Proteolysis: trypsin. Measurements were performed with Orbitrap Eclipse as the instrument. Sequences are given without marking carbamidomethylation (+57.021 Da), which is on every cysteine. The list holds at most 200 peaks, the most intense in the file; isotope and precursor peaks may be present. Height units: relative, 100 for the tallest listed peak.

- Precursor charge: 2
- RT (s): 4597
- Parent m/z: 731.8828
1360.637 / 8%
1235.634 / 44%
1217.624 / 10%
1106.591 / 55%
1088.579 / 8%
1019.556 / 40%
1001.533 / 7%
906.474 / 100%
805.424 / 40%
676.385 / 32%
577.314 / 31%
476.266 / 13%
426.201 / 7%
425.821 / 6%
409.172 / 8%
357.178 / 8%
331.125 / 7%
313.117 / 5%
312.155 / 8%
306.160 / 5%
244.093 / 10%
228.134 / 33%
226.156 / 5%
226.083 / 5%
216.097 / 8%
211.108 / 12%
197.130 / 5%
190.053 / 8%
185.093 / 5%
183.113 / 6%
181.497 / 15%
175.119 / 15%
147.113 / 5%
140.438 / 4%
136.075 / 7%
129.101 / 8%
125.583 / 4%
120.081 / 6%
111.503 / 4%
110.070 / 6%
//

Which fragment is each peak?
175.119  y1
306.160  y2
476.266  y4
577.314  y5
676.385  y6
805.424  y7
906.474  y8
1019.556  y9
1106.591  y10
1235.634  y11
228.134  b2
357.178  b3
1088.579  y10-H2O
1217.624  y11-H2O
211.108  b2-NH3
426.201  b4-H2O
216.097  int NE-CO
226.083  int NE-H2O
244.093  int NE
313.117  int NES-H2O
331.125  int NES

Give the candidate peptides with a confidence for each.
1. LNESLTEVTGIMR (prob. 99%)

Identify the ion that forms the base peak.
The annotation at m/z 906.474 is y8, which stands for the last 8 residues (TEVTGIMR), charge 1+.